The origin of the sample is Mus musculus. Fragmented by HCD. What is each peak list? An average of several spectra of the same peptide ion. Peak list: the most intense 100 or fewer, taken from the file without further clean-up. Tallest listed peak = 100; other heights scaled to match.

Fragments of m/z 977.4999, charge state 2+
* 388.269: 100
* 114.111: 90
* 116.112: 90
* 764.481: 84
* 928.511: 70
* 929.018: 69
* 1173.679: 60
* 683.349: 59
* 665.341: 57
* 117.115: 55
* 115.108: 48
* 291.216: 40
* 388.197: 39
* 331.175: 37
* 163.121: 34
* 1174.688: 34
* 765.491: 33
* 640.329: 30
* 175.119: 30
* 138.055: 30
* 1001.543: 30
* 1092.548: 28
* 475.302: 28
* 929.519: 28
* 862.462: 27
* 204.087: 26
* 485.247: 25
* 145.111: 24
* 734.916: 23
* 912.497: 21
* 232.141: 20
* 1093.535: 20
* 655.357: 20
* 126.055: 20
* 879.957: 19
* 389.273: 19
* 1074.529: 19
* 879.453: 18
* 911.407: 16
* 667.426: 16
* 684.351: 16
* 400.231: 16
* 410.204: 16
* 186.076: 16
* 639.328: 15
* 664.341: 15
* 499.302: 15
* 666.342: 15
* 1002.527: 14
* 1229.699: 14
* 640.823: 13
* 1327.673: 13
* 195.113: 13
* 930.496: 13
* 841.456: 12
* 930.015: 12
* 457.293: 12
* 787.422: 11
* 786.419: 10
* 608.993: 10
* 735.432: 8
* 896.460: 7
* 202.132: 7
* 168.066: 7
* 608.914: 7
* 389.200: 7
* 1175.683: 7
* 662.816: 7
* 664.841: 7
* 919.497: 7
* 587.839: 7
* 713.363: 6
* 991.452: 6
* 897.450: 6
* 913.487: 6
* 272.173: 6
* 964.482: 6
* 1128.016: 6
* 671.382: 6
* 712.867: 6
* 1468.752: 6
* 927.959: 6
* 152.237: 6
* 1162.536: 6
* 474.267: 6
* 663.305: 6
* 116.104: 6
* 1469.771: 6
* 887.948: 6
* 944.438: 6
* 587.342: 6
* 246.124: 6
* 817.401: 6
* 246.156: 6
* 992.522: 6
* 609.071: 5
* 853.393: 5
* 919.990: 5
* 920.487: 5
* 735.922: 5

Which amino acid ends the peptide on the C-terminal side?
K = lysine.

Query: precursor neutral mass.
1952.985 Da [(m/z − 1.00728) × 2].

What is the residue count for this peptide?
The peptide has 16 residues.

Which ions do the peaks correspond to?
388.269: y2; 114.111: reporter; 116.112: reporter; 764.481: y6-H3PO4; 928.511: p-H3PO4^2; 929.018: p-H3PO4^2+i; 1173.679: y10-H3PO4; 683.349: b6; 665.341: b6-H2O; 117.115: reporter; 115.108: reporter; 291.216: y1; 388.197: b3; 331.175: b2; 1174.688: y10-H3PO4+i; 765.491: y6-H3PO4+i; 1092.548: b10; 929.519: p-H3PO4^2+2i; 862.462: y6; 485.247: b4; 145.111: cleaved tag; 734.916: y13-H3PO4^2; 1093.535: b10+i; 655.357: a6; 389.273: y2+i; 1074.529: b10-H2O; 667.426: y5-H3PO4; 684.351: b6+i; 410.204: internal PPSQ; 666.342: b6-H2O+i; 195.113: internal PP; 930.015: p-H3PO4^2+3i; 457.293: y3-H3PO4; 202.132: b1; 389.200: b3+i; 1175.683: y10-H3PO4+2i; 587.839: y10-H3PO4^2+i; 964.482: b9; 1468.752: b14-H3PO4; 116.104: reporter; 1469.771: b14-H3PO4+i; 587.342: y10-H3PO4^2

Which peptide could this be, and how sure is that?
(itraq4)-GEGPPTPPSQPPLS(ph)PK(itraq4) (confident)

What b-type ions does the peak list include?
b1, b2, b3, b4, b6, b9 and b10.

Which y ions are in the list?
y1, y2 and y6.

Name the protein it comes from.
Phosphatidylinositol 3,4,5-trisphosphate 5-phosphatase 1 (Inpp5d, Q9ES52), residues 959 to 974.